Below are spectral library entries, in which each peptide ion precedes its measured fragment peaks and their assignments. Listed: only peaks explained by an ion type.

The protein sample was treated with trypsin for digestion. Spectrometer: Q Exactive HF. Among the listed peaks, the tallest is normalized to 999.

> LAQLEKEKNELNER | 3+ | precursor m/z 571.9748
157.133,415 a2; 158.093,177 y1-NH3; 175.119,999 y1; 185.129,290 b2; 357.179,184 NEL internal;
418.207,168 y3; 531.285,362 y4; 592.320,128 b10^2; 660.337,294 y5; 774.371,324 y6;
902.467,312 y7; 1031.502,255 y8
Conf.: high, 99%

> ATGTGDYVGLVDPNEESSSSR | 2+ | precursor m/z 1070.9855
136.076,73 Y immonium; 155.082,20 b2-H2O; 159.076,34 TG internal; 173.092,26 b2; 175.119,42 y1;
212.102,34 b3-H2O; 230.113,17 b3; 235.144,21 YV-CO internal; 263.138,31 YV internal; 274.103,39 TGD internal;
331.125,62 GTGD internal; 336.119,35 GDY internal; 341.146,21 PNE internal; 349.184,24 y3; 435.189,16 GDYV internal;
436.216,33 y4; 485.198,75 b6-H2O; 503.209,33 b6; 523.248,94 y5; 638.277,30 a7;
648.263,78 b7-H2O; 652.287,62 y6; 666.272,30 b7; 747.331,45 b8-H2O; 781.327,30 y7;
804.354,24 b9-H2O; 917.435,21 b10-H2O; 974.417,48 y9-H2O; 975.405,52 y9-NH3; 992.428,999 y9;
1090.424,17 y10-NH3; 1107.454,175 y10; 1206.527,112 y11; 1319.610,47 y12; 1376.628,306 y13;
1475.697,89 y14; 1638.756,25 y15
Conf.: high, 99%

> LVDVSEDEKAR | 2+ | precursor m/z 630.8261
158.092,92 y1-NH3; 175.119,545 y1; 185.165,999 a2; 213.159,342 b2; 246.155,125 y2;
328.187,529 b3; 374.251,144 y3; 503.294,299 y4; 618.322,213 y5; 747.362,157 y6;
834.394,762 y7; 933.464,283 y8; 1031.459,120 y9-NH3; 1048.487,741 y9
Conf.: high, 99%

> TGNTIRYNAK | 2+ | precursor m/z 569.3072
129.102,999 y1-H2O; 130.086,380 y1-NH3; 131.081,169 a2; 136.075,164 Y immonium; 147.113,442 y1;
159.077,260 b2; 172.072,61 GN internal; 216.097,77 NT internal; 218.150,189 y2; 255.108,72 b3-H2O;
273.118,139 b3; 278.113,63 YN internal; 332.193,77 y3; 356.155,95 b4-H2O; 374.165,57 b4;
490.270,47 y8^2; 495.253,98 y4; 518.779,55 y9^2; 626.320,63 b6-NH3; 634.332,108 y5-NH3;
643.353,128 b6; 651.356,156 y5; 747.411,92 y6-NH3; 764.440,201 y6; 778.417,59 a7;
806.410,50 b7; 848.469,126 y7-NH3; 865.489,216 y7; 903.437,47 b8-NH3; 920.454,191 b8;
962.501,95 y8-NH3; 963.502,264 a9; 979.528,171 y8; 991.490,72 b9; 1019.522,62 y9-NH3;
1036.553,137 y9
Conf.: fairly high, 90%